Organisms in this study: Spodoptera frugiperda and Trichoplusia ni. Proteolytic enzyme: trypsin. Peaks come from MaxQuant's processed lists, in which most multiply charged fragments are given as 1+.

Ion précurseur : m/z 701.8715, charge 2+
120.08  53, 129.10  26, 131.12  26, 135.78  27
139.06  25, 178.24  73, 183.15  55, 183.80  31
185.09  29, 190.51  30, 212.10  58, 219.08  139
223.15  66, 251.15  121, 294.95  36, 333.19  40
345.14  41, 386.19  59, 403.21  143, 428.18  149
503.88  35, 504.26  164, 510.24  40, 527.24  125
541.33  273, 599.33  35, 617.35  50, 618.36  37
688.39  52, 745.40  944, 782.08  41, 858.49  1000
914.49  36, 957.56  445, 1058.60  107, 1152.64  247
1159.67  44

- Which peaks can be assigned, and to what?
  403.21 y3, 504.26 y4, 617.35 y5, 688.39 y6, 745.40 y7, 858.49 y8, 957.56 y9, 1058.60 y10, 345.14 b4, 386.19 y3-NH3, 599.33 y5-H2O, 428.18 b5-H2O, 527.24 b6-H2O

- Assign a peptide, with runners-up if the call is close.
  GADTTVLGALTPMR [confident]

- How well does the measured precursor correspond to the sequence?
  Calculated m/z: 701.8716; error: -0.1 ppm.

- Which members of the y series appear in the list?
  y3, y4, y5, y6, y7, y8, y9 and y10.

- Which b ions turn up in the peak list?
  b4.